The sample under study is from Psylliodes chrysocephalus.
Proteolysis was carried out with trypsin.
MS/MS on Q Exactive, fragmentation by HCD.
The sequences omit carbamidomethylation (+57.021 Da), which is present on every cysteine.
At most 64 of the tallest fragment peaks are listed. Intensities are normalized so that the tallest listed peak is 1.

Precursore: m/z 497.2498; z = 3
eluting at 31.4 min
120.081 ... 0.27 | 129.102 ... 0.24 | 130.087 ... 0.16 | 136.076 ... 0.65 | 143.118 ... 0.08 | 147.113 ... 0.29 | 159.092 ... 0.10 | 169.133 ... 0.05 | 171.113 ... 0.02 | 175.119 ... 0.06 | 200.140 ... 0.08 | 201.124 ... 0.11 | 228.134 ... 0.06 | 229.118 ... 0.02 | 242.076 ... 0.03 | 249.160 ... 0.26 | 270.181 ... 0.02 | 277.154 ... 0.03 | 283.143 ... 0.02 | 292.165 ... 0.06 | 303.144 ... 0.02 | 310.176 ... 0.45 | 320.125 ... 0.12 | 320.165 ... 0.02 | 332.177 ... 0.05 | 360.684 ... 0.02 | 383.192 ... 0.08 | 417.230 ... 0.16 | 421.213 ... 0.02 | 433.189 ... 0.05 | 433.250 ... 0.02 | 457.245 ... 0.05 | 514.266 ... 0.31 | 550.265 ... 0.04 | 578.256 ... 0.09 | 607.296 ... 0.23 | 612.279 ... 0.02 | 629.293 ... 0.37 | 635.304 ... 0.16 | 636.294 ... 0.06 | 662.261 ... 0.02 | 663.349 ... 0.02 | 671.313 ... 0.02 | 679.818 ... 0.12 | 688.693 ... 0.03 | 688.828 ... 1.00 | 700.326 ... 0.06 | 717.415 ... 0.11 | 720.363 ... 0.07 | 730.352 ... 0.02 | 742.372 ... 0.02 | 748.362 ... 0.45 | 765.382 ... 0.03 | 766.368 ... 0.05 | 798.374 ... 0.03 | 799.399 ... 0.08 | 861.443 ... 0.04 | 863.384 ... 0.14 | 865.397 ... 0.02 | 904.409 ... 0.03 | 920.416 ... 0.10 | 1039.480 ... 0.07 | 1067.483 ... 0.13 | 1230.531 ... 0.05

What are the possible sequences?
IYREEGLN(+0.98)GFYK, firm, 99%

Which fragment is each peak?
120.081 immonium F, 129.102 y1-H2O, 130.087 y1-NH3, 136.076 immonium Y, 143.118 internal GL-CO, 147.113 y1, 171.113 internal GL, 201.124 internal LN(+0.98)-CO, 229.118 internal LN(+0.98), 249.160 a2, 277.154 b2, 292.165 y2-H2O, 310.176 y2, 320.125 internal N(+0.98)GF, 457.245 y3, 514.266 y4, 578.256 internal YREE, 607.296 y10++, 629.293 y5, 679.818 y11-H2O++, 688.828 y11++, 720.363 a6, 730.352 b6-H2O, 742.372 y6, 748.362 b6, 799.399 y7, 861.443 b7, 1039.480 y9-H2O

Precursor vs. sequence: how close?
A theoretical m/z of 497.2489 puts the error at +1.8 ppm.

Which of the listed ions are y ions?
y1, y2, y3, y4, y5, y6, y7, y10 and y11.

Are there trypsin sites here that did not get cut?
missed=1; after R3.

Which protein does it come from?
Phosphate carrier protein, mitochondrial (PSYICH_LOCUS10492, A0A9P0CVK1), residues 203 to 214.